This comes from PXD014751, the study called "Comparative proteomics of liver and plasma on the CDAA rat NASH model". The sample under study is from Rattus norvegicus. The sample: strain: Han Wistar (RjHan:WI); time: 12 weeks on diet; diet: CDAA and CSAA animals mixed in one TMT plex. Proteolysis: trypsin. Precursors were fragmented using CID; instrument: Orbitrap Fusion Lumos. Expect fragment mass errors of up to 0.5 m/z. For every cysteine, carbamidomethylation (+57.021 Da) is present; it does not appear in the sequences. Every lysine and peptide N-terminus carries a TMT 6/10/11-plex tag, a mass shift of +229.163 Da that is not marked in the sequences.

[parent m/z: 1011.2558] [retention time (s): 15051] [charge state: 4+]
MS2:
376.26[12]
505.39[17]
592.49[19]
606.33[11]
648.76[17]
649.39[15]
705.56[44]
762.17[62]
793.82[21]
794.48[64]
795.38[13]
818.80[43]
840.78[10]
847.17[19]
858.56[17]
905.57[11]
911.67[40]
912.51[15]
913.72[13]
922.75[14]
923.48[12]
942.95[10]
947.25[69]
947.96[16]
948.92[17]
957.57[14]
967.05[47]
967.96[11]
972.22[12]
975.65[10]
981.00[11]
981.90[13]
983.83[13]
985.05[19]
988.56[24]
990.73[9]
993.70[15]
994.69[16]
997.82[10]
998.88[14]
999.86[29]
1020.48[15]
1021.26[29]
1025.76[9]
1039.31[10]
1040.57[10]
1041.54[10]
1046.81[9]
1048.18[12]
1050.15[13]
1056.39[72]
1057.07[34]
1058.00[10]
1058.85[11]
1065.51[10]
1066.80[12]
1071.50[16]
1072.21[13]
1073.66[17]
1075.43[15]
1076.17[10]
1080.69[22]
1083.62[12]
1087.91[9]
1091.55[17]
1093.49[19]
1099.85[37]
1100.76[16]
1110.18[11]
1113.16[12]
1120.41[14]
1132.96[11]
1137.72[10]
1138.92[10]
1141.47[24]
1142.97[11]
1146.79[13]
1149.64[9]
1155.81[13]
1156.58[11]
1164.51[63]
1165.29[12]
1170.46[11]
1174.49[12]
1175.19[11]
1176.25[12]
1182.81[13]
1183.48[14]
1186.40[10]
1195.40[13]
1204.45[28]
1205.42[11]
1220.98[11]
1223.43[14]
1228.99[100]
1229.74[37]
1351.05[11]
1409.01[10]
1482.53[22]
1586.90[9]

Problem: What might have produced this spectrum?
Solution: AMEDAHLDAILILGEAFASEEPFDFGTQSTTEK
Reliability: 99%

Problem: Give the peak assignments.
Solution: y_1 = 376.26; y_2 = 505.39; b_9^2 = 592.49; y_3 = 606.33; b_11^2 = 705.56; b_12^2 = 762.17; y_5 = 794.48; y_5 iso1 = 795.38; b_13^2 = 818.80; b_14^2 = 847.17; b_15^2 = 911.67; b_16^2 = 947.25; b_17^2 = 1020.48; b_18^2 = 1056.39; y_17^2 = 1075.43; y_8 = 1080.69; b_19^2 = 1099.85; b_20^2 = 1164.51; b_9 = 1183.48; y_20^2 or y_31^3 = 1204.45; b_21^2 = 1228.99; y_12 = 1586.90

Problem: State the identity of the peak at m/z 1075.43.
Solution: The peak at m/z 1075.43 comes from y_17^2, that is, the last 17 residues (FASEEPFDFGTQSTTEK), charge 2+.